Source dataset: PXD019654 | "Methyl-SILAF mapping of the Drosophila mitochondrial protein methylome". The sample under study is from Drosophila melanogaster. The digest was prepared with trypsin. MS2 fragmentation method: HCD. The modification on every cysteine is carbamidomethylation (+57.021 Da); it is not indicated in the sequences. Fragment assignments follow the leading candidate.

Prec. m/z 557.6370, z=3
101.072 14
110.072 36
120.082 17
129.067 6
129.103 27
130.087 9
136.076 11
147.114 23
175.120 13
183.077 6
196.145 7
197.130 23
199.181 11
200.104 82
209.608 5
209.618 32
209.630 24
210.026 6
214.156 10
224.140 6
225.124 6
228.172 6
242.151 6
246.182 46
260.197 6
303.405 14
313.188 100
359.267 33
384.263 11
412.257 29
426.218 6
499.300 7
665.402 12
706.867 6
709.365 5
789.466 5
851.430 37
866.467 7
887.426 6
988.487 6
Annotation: 147.114 = y1; 851.430 = y7; 426.218 = y7²⁺; 988.487 = y8; 242.151 = b2; 129.103 = y1-H2O; 130.087 = y1-NH3; 706.867 = y12-NH3²⁺; 224.140 = b2-H2O; 225.124 = b2-NH3; 665.402 = b6-H2O; 101.072 = a1; 214.156 = a2; 110.072 = immonium H; 136.076 = immonium Y
Possible sequences:
- QLQTIVHPDKYSNK (0.90)
Explained intensity: 30%
Backbone bonds with an ion: 4 of 13
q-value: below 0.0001
From protein: Heat shock protein cognate 20 (Hsc20, A8JNT7)
Protein positions: 99-112
Residues the ladder does not order: Q1-L2, Q3-V6, P8-N13